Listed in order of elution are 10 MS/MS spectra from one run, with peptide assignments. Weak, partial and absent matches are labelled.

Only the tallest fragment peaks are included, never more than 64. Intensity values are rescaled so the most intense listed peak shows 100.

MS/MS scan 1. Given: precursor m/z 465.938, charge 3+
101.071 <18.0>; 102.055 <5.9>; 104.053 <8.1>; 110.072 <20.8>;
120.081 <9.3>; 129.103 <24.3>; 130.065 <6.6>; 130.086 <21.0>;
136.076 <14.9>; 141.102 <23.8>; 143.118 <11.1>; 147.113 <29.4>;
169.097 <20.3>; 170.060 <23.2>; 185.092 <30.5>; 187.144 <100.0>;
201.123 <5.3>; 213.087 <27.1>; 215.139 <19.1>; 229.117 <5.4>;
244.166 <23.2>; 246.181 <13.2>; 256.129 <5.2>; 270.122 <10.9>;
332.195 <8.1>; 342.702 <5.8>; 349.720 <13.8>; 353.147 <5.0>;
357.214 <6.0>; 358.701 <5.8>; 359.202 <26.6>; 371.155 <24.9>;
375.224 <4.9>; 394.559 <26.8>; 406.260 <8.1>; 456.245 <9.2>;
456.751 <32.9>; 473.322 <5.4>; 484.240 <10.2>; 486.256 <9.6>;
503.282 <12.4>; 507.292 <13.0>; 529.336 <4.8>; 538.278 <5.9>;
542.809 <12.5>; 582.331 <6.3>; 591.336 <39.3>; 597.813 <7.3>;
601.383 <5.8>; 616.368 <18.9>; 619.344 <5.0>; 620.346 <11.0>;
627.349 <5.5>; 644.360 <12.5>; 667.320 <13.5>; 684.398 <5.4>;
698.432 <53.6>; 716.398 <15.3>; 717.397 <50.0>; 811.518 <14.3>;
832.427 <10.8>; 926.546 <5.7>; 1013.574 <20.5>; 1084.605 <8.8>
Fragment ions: 147.113 [y1], 473.322 [y4], 601.383 [y5], 698.432 [y6], 349.720 [y6 2+], 811.518 [y7], 406.260 [y7 2+], 926.546 [y8], 1013.574 [y9], 507.292 [y9 2+], 1084.605 [y10], 542.809 [y10 2+], 591.336 [y11 2+], 394.559 [y11 3+], 215.139 [b2], 129.103 [y1-H2O], 130.086 [y1-NH3], 201.123 [y2-NH3], 582.331 [y11-H2O 2+], 187.144 [a2], 256.129 [int(PAS)], 371.155 [int(PASD)], 484.240 [int(PASDL)], 101.071 [immonium Q]
Possible peptides:
#1 TIPASDLPQVRAK | confident, 99%

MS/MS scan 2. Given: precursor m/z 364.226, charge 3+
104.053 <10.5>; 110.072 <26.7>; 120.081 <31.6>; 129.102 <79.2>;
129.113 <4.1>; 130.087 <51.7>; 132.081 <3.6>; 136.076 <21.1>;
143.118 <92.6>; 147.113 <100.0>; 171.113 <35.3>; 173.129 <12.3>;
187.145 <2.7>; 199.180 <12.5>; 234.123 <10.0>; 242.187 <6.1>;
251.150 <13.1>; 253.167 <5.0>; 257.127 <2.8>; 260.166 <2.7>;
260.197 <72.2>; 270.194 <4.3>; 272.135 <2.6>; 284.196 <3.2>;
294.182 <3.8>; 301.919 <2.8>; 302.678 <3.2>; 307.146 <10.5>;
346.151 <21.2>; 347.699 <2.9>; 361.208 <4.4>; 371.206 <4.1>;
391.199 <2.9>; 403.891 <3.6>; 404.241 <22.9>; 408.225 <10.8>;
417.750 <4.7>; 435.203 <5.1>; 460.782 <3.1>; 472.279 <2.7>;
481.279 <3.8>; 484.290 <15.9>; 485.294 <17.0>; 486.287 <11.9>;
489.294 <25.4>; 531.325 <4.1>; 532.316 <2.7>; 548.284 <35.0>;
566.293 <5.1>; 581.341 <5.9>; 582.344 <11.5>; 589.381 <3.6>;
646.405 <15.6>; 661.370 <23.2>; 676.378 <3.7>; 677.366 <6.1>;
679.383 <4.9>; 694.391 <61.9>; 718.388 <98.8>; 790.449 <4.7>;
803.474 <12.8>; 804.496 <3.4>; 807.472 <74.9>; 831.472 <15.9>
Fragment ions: 147.113 [y1], 260.197 [y2], 531.325 [y4], 694.391 [y5], 347.699 [y5 2+], 807.472 [y6], 404.241 [y6 2+], 460.782 [y7 2+], 489.294 [y8 2+], 171.113 [b2], 284.196 [b3], 831.472 [b7], 129.102 [y1-H2O], 130.087 [y1-NH3], 242.187 [y2-H2O], 676.378 [y5-H2O], 677.366 [y5-NH3], 790.449 [y6-NH3], 143.118 [a2], 803.474 [a7], 272.135 [int(RD)], 548.284 [int(IYRD)], 129.113 [immonium R], 136.076 [immonium Y]
Possible peptides:
#1 LGIIYRDLK | possible, 50%
#2 LGIIYRDIK | possible, 50%

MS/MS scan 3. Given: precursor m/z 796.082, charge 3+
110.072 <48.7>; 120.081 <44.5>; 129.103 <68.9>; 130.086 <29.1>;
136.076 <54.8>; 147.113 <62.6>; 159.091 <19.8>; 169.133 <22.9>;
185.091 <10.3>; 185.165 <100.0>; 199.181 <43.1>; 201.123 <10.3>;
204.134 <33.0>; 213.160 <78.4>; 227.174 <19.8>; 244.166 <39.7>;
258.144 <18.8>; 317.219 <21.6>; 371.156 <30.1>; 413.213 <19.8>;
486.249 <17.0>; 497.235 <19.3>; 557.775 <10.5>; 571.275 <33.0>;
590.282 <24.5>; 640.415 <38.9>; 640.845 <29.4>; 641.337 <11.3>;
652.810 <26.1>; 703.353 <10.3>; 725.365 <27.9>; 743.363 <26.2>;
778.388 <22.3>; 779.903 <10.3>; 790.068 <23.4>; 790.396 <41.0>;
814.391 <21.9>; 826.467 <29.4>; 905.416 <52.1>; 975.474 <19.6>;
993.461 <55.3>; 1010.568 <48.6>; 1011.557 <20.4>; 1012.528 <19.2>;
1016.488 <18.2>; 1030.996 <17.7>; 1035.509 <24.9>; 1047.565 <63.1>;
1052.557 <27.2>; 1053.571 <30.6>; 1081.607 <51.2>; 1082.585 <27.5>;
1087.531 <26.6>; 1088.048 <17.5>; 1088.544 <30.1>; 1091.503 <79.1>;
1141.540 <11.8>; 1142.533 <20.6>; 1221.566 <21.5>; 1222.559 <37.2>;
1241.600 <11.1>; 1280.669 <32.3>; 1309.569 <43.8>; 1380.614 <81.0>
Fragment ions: 147.113 [y1], 204.134 [y2], 317.219 [y3], 743.363 [y7], 993.461 [y9], 497.235 [y9 2+], 1221.566 [y11], 227.174 [b2], 826.467 [b8], 1052.557 [b10], 1280.669 [b12], 640.845 [b12 2+], 1035.509 [b19 2+], 129.103 [y1-H2O], 130.086 [y1-NH3], 725.365 [y7-H2O], 1088.544 [y10-H2O], 199.181 [a2], 790.068 [precursor-H2O 3+], 790.396 [precursor-NH3 3+], 371.156 [int(GESP)], 110.072 [immonium H], 136.076 [immonium Y]
Possible peptides:
#1 LLGLRGESPELDLSYSHSDLGK | probable, 90%

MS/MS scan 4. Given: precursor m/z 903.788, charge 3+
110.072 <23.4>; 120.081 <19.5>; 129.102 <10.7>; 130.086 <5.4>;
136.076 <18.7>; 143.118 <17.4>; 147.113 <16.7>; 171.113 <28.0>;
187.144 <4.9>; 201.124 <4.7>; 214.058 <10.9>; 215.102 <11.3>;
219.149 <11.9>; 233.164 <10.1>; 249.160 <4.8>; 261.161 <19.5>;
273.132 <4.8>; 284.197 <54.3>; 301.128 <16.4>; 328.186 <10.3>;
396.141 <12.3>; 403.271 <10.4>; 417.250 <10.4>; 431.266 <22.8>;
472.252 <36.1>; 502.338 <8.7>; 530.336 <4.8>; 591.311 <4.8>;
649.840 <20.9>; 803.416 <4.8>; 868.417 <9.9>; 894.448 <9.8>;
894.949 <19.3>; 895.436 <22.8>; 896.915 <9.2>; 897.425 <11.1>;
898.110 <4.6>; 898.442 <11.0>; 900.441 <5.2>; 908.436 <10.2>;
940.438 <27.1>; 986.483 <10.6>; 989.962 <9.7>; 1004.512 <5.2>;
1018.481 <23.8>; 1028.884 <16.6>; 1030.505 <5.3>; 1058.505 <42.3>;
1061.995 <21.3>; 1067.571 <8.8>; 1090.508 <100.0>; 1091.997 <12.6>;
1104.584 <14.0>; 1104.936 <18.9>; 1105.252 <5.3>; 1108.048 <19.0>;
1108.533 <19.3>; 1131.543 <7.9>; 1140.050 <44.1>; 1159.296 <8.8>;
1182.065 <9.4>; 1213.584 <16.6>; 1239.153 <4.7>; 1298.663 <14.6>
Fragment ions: 147.113 [y1], 261.161 [y2], 472.252 [y5], 868.417 [y17 2+], 896.915 [y18 2+], 940.438 [y19 2+], 989.962 [y20 2+], 1018.481 [y21 2+], 1061.995 [y22 2+], 1090.508 [y23 2+], 1140.050 [y24 2+], 1213.584 [y25 2+], 171.113 [b2], 284.197 [b3], 431.266 [b4], 530.336 [b5], 129.102 [y1-H2O], 130.086 [y1-NH3], 898.442 [y9-H2O], 908.436 [y19-CH4SO 2+], 986.483 [y21-CH4SO 2+], 1058.505 [y23-CH4SO 2+], 1108.048 [y24-CH4SO 2+], 1131.543 [y24-NH3 2+], 143.118 [a2], 403.271 [a4], 502.338 [a5], 898.110 [precursor-NH3 3+], 201.124 [int(SL)], 417.250 [int(LFVG)], 120.081 [immonium F], 136.076 [immonium Y]
Possible peptides:
#1 GILFVGSGVSGGEEGARYGPSLM(+15.99)PGGNK | probable, 90%

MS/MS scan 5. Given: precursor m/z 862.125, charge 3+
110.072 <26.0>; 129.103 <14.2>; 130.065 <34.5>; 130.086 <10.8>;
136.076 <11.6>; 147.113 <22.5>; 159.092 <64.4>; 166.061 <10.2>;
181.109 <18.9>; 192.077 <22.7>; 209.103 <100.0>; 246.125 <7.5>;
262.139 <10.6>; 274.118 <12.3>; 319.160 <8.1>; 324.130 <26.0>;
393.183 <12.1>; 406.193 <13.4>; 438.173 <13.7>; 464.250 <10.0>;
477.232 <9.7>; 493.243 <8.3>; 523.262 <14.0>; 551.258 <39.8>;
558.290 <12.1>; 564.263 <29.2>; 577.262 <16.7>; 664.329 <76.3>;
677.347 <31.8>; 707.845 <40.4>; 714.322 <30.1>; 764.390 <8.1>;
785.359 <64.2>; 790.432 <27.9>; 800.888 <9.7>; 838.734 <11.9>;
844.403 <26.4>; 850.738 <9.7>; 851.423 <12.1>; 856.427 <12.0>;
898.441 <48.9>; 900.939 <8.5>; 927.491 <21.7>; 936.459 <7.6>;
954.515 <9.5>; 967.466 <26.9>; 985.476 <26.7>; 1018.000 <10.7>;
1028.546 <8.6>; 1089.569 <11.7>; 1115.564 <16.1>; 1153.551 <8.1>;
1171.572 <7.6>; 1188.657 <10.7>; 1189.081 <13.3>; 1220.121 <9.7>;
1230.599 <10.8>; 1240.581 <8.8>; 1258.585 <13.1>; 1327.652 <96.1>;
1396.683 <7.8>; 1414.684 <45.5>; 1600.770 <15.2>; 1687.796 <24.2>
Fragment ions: 147.113 [y1], 262.139 [y2], 181.109 [y3 2+], 1089.569 [y9], 1188.657 [y10], 954.515 [b8], 129.103 [y1-H2O], 130.086 [y1-NH3]
Possible peptides:
#1 RLQQTQAQVDEVVDIMRVNVDK | probable, 90%
Looks chimeric with: AHDGGIYAISWSPDSTHLLSASGDK/3 at m/z 862.42, with 209.103 [b2], 319.160 [y3], 324.130 [b3], 406.193 [y4], 438.173 [b5], 477.232 [y5], 551.258 [b6], 564.263 [y6], 677.347 [y7], 714.322 [b7], 785.359 [b8], 790.432 [y8], 898.441 [b9], 927.491 [y9], 985.476 [b10], 1028.546 [y10], 1115.564 [y11], 1230.599 [y12], 1258.585 [b12], 1327.652 [y13], 1414.684 [y14], 1600.770 [y15], 1687.796 [y16]

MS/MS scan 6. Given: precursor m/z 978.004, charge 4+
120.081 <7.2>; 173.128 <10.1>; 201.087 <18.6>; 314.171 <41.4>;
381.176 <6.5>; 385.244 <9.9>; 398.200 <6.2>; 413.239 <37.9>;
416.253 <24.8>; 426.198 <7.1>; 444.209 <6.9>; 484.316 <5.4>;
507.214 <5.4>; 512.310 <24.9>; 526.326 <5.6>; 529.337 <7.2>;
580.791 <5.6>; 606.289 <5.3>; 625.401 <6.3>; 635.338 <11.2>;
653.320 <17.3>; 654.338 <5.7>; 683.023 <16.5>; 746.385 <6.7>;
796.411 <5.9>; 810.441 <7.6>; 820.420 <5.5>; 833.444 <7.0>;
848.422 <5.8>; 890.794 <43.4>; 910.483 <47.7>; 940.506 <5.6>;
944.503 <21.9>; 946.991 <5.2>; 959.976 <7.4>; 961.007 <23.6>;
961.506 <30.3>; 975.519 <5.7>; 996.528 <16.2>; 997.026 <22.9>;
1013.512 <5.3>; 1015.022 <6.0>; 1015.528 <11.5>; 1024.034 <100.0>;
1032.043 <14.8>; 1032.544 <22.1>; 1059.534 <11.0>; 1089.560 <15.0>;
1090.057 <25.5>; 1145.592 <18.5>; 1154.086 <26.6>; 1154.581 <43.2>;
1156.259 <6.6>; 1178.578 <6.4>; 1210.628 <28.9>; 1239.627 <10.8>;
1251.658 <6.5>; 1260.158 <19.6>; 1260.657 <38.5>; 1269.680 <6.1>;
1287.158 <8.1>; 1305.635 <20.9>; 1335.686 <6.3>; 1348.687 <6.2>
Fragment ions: 820.420 [y14 2+], 946.991 [y17 2+], 975.519 [y18 2+], 1024.034 [y19 2+], 683.023 [y19 3+], 1145.592 [y22 2+], 1287.158 [y25 2+], 1335.686 [y26 2+], 890.794 [y26 3+], 444.209 [b5], 654.338 [b7], 810.441 [b9], 1239.627 [b13], 1015.022 [y19-H2O 2+], 1015.528 [y19-NH3 2+], 426.198 [b5-H2O], 173.128 [a2], 314.171 [int(VVD)], 381.176 [int(PPGE)]
Possible peptides:
#1 SLDGAPIGVVDQSPPGEGSVPGPGVISYTTIQDGRRDSK | probable, 90%

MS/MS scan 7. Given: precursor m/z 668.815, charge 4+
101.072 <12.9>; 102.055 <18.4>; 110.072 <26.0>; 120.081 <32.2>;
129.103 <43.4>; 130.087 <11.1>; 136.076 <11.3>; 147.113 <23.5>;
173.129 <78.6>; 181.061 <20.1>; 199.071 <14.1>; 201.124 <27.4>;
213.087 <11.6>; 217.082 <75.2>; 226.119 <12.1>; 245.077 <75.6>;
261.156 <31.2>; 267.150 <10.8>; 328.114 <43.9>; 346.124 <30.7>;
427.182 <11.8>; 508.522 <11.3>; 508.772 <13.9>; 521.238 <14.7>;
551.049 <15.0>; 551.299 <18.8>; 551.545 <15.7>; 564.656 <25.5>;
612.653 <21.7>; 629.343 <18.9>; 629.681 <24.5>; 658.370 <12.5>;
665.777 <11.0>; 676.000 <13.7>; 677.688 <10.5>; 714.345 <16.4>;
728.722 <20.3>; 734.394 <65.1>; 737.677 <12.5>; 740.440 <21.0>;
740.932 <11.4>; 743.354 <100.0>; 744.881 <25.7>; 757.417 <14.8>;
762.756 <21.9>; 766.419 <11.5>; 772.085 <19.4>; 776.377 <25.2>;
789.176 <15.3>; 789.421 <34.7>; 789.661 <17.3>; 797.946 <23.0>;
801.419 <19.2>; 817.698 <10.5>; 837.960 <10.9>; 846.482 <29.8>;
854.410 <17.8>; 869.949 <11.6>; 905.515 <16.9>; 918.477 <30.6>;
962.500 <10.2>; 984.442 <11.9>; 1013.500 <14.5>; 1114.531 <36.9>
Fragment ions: 147.113 [y1], 261.156 [y2], 521.238 [y4], 744.881 [y13 2+], 801.419 [y14 2+], 869.949 [y15 2+], 918.477 [y16 2+], 612.653 [y16 3+], 1013.500 [y18 2+], 676.000 [y18 3+], 714.345 [y19 3+], 1114.531 [y20 2+], 743.354 [y20 3+], 776.377 [y21 3+], 245.077 [b2], 346.124 [b3], 129.103 [y1-H2O], 130.087 [y1-NH3], 328.114 [b3-H2O], 427.182 [b4-H2O], 217.082 [a2], 173.129 [int(TV-CO)], 201.124 [int(TV)], 102.055 [immonium E], 110.072 [immonium H]
Possible peptides:
#1 DETVSDCSPHIANIGRLVEDMENK | confident, 99%

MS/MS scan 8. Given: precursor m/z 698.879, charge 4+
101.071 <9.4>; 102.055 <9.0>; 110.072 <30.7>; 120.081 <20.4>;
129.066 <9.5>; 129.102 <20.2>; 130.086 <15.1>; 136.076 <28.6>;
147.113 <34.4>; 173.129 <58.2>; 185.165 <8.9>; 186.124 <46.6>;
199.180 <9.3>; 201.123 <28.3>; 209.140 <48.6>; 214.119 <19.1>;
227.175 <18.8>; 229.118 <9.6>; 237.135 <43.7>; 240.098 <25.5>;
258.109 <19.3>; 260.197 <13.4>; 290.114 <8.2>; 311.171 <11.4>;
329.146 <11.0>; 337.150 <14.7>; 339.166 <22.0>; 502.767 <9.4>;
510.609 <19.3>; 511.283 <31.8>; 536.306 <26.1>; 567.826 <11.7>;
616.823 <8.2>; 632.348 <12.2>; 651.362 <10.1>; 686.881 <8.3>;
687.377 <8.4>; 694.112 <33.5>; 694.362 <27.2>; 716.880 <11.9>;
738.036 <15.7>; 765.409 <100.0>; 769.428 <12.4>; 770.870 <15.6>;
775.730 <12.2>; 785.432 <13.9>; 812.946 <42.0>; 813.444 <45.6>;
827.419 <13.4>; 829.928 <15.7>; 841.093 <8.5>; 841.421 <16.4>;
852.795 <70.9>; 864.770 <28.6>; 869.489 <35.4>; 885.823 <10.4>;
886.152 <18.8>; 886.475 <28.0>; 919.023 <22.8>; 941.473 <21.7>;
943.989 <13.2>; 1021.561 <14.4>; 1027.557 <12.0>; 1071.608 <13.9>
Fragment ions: 502.767 [y8 2+], 616.823 [y10 2+], 716.880 [y12 2+], 765.409 [y13 2+], 510.609 [y13 3+], 829.928 [y14 2+], 886.475 [y15 2+], 943.989 [y16 2+], 852.795 [y22 3+], 885.823 [y23 3+], 237.135 [b2], 1021.561 [b9], 511.283 [b9 2+], 567.826 [b10 2+], 632.348 [b11 2+], 209.140 [a2], 102.055 [immonium E], 110.072 [immonium H], 120.081 [immonium F], 136.076 [immonium Y], 886.152 [y23 3+ iso1]
Possible peptides:
#1 HVPRAVFVDLEPTVIDEIRNGPYR | probable, 90%

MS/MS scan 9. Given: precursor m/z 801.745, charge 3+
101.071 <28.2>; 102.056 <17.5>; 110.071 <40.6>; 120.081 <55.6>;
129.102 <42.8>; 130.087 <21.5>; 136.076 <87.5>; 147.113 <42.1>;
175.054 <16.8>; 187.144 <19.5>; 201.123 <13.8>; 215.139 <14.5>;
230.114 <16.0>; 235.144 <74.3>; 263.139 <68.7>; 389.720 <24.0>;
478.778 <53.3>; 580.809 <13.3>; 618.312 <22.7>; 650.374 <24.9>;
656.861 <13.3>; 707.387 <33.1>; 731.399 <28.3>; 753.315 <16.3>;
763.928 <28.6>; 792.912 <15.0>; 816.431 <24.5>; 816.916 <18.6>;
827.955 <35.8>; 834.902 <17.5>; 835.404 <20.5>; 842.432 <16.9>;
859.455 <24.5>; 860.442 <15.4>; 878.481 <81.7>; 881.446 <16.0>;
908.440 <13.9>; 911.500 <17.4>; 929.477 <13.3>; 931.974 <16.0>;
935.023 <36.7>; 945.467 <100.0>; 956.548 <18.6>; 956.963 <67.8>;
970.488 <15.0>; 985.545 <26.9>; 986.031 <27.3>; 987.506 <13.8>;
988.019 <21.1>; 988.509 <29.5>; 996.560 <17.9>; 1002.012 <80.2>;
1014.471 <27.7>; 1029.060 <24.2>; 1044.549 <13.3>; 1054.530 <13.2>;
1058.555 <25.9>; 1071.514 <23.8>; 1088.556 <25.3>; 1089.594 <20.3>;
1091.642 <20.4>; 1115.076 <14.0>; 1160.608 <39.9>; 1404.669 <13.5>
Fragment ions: 956.548 [y8], 478.778 [y8 2+], 656.861 [y12 2+], 707.387 [y13 2+], 763.928 [y14 2+], 827.955 [y15 2+], 878.481 [y16 2+], 935.023 [y17 2+], 985.545 [y18 2+], 1029.060 [y19 2+], 1115.076 [y21 2+], 175.054 [b2], 230.114 [int(TAG)], 101.071 [immonium Q]
Possible peptides:
#1 ACGDSTLTQITAGLDPVGRIQMR | probable, 90%
Looks chimeric with: TLVEEERLRYLNDEELITQQLNDLEK/4 at m/z 801.67, with 147.113 [y1], 215.139 [b2], 618.312 [y5], 731.399 [y6], 859.455 [y7], 987.506 [y8], 1088.556 [y9]

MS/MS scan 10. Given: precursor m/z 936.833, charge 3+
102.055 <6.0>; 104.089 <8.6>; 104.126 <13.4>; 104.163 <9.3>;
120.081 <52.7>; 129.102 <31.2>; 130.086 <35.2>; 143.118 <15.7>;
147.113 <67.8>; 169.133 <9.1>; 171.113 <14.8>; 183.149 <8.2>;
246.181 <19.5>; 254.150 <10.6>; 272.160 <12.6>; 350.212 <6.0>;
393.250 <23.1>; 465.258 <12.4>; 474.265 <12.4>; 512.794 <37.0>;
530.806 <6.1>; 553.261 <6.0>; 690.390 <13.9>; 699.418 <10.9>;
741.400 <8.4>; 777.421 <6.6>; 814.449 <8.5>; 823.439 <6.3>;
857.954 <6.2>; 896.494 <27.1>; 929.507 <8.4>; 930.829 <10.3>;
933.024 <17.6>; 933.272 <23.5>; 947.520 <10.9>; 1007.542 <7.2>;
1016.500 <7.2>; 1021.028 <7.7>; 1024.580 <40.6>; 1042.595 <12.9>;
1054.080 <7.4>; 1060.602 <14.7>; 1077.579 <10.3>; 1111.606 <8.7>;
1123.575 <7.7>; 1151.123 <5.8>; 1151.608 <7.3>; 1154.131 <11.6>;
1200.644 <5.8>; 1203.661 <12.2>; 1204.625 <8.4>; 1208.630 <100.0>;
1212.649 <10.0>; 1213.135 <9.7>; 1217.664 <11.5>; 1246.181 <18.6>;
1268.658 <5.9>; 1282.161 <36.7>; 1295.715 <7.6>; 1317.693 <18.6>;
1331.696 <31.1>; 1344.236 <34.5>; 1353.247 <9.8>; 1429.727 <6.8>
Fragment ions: 147.113 [y1], 246.181 [y2], 393.250 [y3], 690.390 [y11 2+], 933.024 [y15 2+], 1054.080 [y17 2+], 1111.606 [y18 2+], 171.113 [b2], 272.160 [b3], 1429.727 [b13], 1021.028 [b18 2+], 1077.579 [b19 2+], 1151.123 [b20 2+], 1208.630 [b21 2+], 1282.161 [b22 2+], 1331.696 [b23 2+], 129.102 [y1-H2O], 130.086 [y1-NH3], 254.150 [b3-H2O], 143.118 [a2], 930.829 [precursor-H2O 3+], 102.055 [immonium E], 120.081 [immonium F]
Possible peptides:
#1 GLTLSDDLERTVEERVNILFDFVK | confident, 99%

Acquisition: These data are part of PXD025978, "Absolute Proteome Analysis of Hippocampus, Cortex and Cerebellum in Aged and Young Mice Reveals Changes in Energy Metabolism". This one is from Mus musculus. Sample details: strain: C57BL/10J; extract: SDS lysate, MED FASP LysC and trypsin digest. The peptides come from proteins digested with trypsin. Acquisition details: instrument Q Exactive HF, fragmentation HCD.